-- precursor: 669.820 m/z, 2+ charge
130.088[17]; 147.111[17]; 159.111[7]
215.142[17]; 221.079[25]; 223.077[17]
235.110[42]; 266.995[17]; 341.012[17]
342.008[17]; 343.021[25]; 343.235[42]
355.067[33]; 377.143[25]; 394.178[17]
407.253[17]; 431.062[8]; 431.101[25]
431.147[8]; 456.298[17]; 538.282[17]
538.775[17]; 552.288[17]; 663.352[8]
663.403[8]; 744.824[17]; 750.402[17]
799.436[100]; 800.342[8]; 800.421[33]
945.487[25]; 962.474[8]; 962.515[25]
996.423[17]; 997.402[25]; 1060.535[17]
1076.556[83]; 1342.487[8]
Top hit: DFNYDNNLPVK - 98%
Formula: C60H87N15O20
Intensity explained: 48%
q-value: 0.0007
Peak identities: 130.09: y1-NH3 | 147.11: y1 | 235.11: a2 | 343.24: y3 | 377.14: b3 | 538.78: y9++ | 799.44: y7 | 945.49: y8-NH3 | 962.52: y8 | 996.42: b8 | 1076.56: y9

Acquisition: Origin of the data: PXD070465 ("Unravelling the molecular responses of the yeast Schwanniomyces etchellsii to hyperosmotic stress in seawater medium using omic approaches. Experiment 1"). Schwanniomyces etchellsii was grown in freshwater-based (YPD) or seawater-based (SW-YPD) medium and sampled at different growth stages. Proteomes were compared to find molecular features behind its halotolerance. Proteolytic enzyme: trypsin. MS/MS acquired on TripleTOF 6600+.